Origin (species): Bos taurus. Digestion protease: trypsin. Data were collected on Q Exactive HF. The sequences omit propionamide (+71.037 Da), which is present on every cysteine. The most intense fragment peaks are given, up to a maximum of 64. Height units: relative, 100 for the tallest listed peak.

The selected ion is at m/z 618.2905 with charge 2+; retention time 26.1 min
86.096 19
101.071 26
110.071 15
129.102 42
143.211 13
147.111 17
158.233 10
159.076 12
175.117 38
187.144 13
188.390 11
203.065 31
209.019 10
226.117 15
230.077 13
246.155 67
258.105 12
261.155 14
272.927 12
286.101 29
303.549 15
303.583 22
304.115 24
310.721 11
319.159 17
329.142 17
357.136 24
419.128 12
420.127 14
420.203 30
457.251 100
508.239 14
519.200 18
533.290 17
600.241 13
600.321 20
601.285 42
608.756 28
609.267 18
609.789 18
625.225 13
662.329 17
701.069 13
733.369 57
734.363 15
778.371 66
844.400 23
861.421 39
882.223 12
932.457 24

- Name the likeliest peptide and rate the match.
  SDTAQAELTGDK, 0.99

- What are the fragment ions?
  86.096 Imm-L/I | 101.071 Imm-Q | 129.102 y1-18 | 147.111 y1 | 203.065 b2 | 286.101 b3-18 | 304.115 b3 | 319.159 y3 | 329.142 int QAE | 357.136 b4-18 | 420.203 y4 | 533.290 y5 | 662.329 y6 | 733.369 y7 | 844.400 y8-17 | 861.421 y8 | 932.457 y9

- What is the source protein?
  Peptide-N(4)-(N-acetyl-beta-glucosaminyl)asparagine amidase (NGLY1, E1BKB2), residues 590 to 601.